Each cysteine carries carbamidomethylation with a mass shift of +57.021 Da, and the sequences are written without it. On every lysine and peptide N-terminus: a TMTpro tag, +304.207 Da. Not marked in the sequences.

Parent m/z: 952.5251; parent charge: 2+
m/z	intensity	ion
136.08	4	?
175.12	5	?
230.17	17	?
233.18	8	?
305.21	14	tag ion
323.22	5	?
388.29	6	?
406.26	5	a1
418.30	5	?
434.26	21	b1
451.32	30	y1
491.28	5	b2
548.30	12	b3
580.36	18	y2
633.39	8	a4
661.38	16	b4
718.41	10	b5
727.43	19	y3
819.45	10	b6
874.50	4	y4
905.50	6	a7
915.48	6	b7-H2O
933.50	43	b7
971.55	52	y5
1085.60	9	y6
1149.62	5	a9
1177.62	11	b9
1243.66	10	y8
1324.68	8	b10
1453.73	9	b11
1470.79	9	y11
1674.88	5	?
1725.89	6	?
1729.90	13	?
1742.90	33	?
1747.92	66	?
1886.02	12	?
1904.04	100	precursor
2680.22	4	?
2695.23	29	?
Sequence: EGGLGTNPFFEK
Match confidence: 99%
Mods: only the fixed ones
Error: +1.0 ppm
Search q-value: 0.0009
Protein: ATP synthase mitochondrial F1 complex assembly factor 1 (ATPAF1, A0A9F2R4A2)
Protein's organism: Python bivittatus
Order not fixed by the main ion series: none

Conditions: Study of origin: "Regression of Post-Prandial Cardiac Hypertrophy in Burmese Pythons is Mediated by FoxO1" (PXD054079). Sample species: Python bivittatus. Recorded for this sample: material: heart ventricle tissue; mixed: pooled feeding timepoints (TMT multiplex). Digestion was done with trypsin. Source instrument: Q Exactive HF-X. The software merged each recognised isotope cluster into one peak at charge 1.